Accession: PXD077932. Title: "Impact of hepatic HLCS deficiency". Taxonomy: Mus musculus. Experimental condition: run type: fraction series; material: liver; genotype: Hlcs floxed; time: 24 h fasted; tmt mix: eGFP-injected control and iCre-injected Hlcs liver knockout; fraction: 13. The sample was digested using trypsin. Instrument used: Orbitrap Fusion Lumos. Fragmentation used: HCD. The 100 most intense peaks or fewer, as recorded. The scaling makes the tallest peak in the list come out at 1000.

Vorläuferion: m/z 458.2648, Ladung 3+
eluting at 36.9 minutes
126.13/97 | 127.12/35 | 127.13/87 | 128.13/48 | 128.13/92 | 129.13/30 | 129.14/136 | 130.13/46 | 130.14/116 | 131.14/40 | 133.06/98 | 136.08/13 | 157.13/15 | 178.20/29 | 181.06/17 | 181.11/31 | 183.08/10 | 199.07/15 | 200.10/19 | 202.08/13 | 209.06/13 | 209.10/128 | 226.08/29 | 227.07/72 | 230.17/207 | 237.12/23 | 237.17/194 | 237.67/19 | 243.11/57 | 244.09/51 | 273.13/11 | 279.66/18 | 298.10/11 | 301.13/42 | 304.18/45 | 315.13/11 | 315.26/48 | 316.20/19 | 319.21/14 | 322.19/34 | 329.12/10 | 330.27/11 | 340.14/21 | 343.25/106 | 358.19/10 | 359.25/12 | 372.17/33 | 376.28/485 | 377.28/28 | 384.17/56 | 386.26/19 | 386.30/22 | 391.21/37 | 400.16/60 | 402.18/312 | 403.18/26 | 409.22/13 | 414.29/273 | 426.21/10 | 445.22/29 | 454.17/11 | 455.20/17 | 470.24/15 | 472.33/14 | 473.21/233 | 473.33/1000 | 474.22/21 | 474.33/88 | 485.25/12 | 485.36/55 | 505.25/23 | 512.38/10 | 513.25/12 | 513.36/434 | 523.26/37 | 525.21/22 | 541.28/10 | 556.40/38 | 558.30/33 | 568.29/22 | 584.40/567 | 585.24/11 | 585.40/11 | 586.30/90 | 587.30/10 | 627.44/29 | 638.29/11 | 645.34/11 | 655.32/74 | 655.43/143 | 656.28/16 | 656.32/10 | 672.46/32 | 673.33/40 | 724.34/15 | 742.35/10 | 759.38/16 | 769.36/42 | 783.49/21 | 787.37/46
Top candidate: TYHALSNLPK(tmt)
Chance of being right: 0.99
Modifications: a TMT 6/10/11-plex tag on K10 | Chemical formula: C60[13C]4H102N15[15N]O17 | Calculated mass: 1371.7713 Da | Mass error: +0.9 ppm | Intensity explained: 61% | Backbone bonds with an ion: 7 of 9 | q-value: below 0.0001 | Measured neutral mass: 1371.773 Da
Peak labels: 473.33 is y2, 376.28 is y1, 402.18 is b3, 473.21 is b4, 230.17 is intact tag, 237.17 is y2 2+, 129.14 is reporter, 209.10 is int. HA, 130.14 is reporter, 126.13 is reporter, 128.13 is reporter, 586.30 is b5, 474.33 is y2 iso1, 127.13 is reporter, 655.32 is b6-H2O, 384.17 is b3-H2O, 128.13 is reporter, 787.37 is b7, 130.13 is reporter, 301.13 is int. YH, 769.36 is b7-H2O, 131.14 is reporter, 673.33 is b6, 127.12 is reporter, 322.19 is int. HAL, 558.30 is a5, 372.17 is int. YHA, 181.11 is int. HA-CO, 129.13 is reporter, 445.22 is a4, 377.28 is y1 iso1, 403.18 is b3 iso1, 237.12 is a2, 568.29 is b5-H2O, 474.22 is b4 iso1, 237.67 is y2 2+ iso1, 455.20 is b4-H2O, 759.38 is a7, 136.08 is Y immonium, 409.22 is int. HALS, 202.08 is int. SN, 359.25 is y1-NH3, 485.25 is int. YHAL, 273.13 is int. YH-CO, 645.34 is a6, 587.30 is b5 iso1, 656.32 is b6-H2O iso1